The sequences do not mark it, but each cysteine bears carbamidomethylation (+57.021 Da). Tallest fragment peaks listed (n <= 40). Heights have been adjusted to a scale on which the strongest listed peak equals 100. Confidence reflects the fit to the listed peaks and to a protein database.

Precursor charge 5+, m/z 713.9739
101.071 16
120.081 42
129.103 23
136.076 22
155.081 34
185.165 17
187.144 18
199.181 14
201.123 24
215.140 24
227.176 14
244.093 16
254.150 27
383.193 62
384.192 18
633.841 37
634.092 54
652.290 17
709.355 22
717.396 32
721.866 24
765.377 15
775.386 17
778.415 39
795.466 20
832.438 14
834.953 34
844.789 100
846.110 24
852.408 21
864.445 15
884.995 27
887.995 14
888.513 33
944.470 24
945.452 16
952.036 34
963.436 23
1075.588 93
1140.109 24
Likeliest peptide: ITFTGEADQAPGVEPGDIVLLLQEKEHEVFQR, probability 90%
Monoisotopic mass: 3564.8100 Da | Matched intensity: 58% | Protein match: DnaJ homolog subfamily A member 2 (DNAJA2, O60884) | Species: Homo sapiens | Precursor neutral mass: 3564.833 Da | Order taken from the database: I1-T2, F3-Q9, P11-V13, P15-V19, L22-K25, E26-R32
Labelled peaks: 101.071 is imm Q, 120.081 is imm F, 155.081 is internal-PG, 187.144 is a2+, 199.181 is internal-LL-CO, 215.140 is b2+, 227.176 is internal-LL, 244.093 is internal-DQ, 254.150 is internal-PGV, 383.193 is internal-PGVE, 717.396 is y18+++, 721.866 is y11++, 778.415 is y12++, 834.953 is y13++, 844.789 is y22+++, 944.470 is y7+, 963.436 is b9+, 1075.588 is y18++, 1140.109 is y19++

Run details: Material from Homo sapiens was analysed. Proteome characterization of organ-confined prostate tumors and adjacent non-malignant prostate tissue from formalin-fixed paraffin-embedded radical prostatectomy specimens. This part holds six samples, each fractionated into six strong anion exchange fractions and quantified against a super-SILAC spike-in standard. Experimental condition: material: prostate tissue, FFPE radical prostatectomy; extract: whole cell protein extract, FASP digest; method: super-SILAC spike-in, SAX fractionation, Q Exactive. Peptides were produced with trypsin as the protease. The data were collected using HCD fragmentation.